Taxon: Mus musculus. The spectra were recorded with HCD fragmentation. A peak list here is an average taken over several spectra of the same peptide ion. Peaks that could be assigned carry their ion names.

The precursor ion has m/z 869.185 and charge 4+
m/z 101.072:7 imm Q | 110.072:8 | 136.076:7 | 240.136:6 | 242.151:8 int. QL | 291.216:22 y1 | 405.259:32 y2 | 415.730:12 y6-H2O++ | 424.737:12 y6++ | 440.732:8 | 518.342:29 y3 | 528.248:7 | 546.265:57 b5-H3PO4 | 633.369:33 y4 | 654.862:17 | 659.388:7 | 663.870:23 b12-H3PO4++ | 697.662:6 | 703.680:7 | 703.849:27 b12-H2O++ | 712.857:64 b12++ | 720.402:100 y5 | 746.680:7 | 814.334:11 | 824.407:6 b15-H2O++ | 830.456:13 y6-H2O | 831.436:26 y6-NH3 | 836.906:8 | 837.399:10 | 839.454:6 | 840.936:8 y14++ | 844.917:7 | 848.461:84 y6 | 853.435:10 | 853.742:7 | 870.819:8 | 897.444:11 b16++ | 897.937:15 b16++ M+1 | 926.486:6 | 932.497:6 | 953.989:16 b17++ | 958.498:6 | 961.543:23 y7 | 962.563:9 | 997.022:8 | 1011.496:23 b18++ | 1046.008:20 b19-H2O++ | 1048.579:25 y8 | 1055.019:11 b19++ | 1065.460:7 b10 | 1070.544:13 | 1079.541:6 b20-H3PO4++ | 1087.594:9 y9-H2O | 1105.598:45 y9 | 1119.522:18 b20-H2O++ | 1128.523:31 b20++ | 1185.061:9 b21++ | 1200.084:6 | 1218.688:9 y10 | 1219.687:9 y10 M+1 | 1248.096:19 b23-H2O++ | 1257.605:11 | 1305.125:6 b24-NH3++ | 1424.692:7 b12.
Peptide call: [iTRAQ4plex]-TGSSS[Phospho]PPGGLSK[iTRAQ4plex]PGSQLDSM[Oxidation]LGSLQSDLNK[iTRAQ4plex]
Probability correct: 60%
Not ruled out: [iTRAQ4plex]-TGSS[Phospho]SPPGGLSK[iTRAQ4plex]PGSQLDSM[Oxidation]LGSLQSDLNK[iTRAQ4plex] (prob. 25%); [iTRAQ4plex]-TGS[Phospho]SSPPGGLSK[iTRAQ4plex]PGSQLDSM[Oxidation]LGSLQSDLNK[iTRAQ4plex] (prob. 10%)
Localization is not certain.
From protein: Paxillin (Pxn, Q8VI36) | Position in protein: 318-347